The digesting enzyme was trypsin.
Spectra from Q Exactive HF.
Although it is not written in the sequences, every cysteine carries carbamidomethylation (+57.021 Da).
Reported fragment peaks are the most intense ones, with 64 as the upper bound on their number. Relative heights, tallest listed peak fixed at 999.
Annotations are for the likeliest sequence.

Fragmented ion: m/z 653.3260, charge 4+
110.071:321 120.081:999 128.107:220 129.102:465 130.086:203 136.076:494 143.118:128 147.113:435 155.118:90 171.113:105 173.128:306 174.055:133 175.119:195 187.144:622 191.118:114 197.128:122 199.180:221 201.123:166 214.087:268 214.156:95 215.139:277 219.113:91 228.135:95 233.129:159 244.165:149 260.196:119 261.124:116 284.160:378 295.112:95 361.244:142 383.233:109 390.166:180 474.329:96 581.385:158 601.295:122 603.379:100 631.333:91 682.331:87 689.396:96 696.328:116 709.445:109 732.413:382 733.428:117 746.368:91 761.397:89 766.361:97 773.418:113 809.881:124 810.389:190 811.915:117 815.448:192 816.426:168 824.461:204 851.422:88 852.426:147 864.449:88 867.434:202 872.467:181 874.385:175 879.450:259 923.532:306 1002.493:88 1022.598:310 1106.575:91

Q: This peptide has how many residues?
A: The peptide is 21 residues long.

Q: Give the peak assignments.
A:
  120.081 Imm-F
  136.076 Imm-Y
  129.102 y1-H2O
  147.113 y1
  732.413 y6
  110.071 Imm-H
  879.450 y7
  130.086 y1-NH3
  815.448 y7-CH4SO
  810.389 b7-CH4SO
  390.166 int. PYE
  874.385 b7
  361.244 y3
  809.881 b13++
  260.196 y2
  696.328 b11++
  603.379 y5
  474.329 y4
  295.112 b2
  1106.575 y9
  1002.493 b8
  682.331 b6-CH4SO

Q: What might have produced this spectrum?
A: FM[+15.9949]NSHLQKPYEINLM[+15.9949]EELTLK
ID confidence: 99%

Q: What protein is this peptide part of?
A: Probable ATP-dependent RNA helicase DDX6 (DDX6, P26196), residues 287 to 307.